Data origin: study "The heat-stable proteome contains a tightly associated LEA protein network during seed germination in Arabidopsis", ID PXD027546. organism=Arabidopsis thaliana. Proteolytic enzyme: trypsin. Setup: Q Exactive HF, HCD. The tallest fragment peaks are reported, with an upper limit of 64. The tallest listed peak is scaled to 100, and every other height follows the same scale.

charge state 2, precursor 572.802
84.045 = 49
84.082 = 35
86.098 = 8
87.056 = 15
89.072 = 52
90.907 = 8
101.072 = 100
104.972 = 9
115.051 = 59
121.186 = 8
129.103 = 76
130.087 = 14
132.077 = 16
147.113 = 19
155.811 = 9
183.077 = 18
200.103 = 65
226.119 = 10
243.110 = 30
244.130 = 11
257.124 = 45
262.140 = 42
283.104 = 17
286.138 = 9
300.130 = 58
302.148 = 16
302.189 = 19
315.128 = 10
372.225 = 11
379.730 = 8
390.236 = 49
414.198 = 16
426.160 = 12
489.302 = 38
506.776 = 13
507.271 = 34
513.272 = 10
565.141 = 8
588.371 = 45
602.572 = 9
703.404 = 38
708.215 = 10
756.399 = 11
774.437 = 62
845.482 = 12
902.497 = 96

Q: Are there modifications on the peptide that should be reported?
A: Affirmative: carbamylation on the N-terminus.

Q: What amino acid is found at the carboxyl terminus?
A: K = lysine.

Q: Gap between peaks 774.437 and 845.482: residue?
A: A residue mass of 71.037, that of alanine (A), matches the observed gap of 71.045.

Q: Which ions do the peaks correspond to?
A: 147.11 (y1 +K); 262.14 (y2 +D); 390.24 (y3 +K); 489.30 (y4 +V); 588.37 (y5 +V); 703.40 (y6 +D); 774.44 (y7 +A); 845.48 (y8 +A); 902.50 (y9 +G); 115.05 (b1 +(+43.01)-A); 243.11 (b2 +Q); 300.13 (b3 +G); 129.10 (y1-H2O); 130.09 (y1-NH3); 244.13 (y2-H2O); 372.23 (y3-H2O); 506.78 (y10-H2O++); 507.27 (y10-NH3++); 283.10 (b3-NH3); 87.06 (a1); 200.10 (internal GAA); 257.12 (internal QGA); 286.14 (internal ADV); 84.05 (immonium Q-NH3); 84.08 (immonium K-NH3); 101.07 (immonium Q)

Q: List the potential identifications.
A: (+43.01)-AQGAADVVKDK
Assignment confidence: good, 90%

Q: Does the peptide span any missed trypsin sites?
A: Count: 1. Location: after K9.

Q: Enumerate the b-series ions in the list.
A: b1, b2 and b3.